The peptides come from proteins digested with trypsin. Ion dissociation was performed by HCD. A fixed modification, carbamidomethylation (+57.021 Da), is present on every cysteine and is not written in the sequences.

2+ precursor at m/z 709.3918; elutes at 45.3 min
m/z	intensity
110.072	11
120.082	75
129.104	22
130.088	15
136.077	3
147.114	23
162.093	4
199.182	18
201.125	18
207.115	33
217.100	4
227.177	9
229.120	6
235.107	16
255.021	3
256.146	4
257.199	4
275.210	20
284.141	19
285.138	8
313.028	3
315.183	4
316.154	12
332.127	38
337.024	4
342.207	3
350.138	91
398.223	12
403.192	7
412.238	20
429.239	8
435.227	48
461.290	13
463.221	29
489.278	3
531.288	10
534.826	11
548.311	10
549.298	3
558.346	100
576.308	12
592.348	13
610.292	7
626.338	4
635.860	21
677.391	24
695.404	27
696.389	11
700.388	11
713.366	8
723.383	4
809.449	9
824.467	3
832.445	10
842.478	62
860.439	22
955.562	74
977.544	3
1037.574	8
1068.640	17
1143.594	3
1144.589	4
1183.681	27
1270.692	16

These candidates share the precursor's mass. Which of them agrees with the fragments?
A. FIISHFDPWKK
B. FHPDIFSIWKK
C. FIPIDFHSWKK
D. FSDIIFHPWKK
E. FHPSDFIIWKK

The answer is D. A count of matched b and y ions gives 7 for A, 7 for B, 7 for C, 18 for D and 6 for E.

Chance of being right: 0.99
Assigned peaks:
mz,ion
110.072,H immonium
120.082,F immonium
129.104,y1-H2O+
130.088,y1-NH3+
147.114,y1+
199.182,II-CO internal
201.125,DI-CO internal
207.115,a2+
217.100,b2-H2O+
227.177,II internal
229.120,DI internal
235.107,b2+
256.146,PW-CO internal
257.199,y2-H2O+
275.210,y2+
284.141,PW internal
285.138,FH internal
315.183,WK internal
316.154,SDI internal
332.127,b3-H2O+
342.207,DII internal
350.138,b3+
398.223,IFH internal
412.238,PWK internal
429.239,SDII internal
435.227,a4+
461.290,y3+
463.221,b4+
489.278,DIIF internal
534.826,y8++
548.311,a5+
549.298,HPWK internal
558.346,y4+
576.308,b5+
592.348,y9++
635.860,y10++
695.404,y5+
700.388,precursor-H2O++
723.383,b6+
832.445,a7+
842.478,y6+
860.439,b7+
955.562,y7+
1068.640,y8+
1183.681,y9+
1270.692,y10+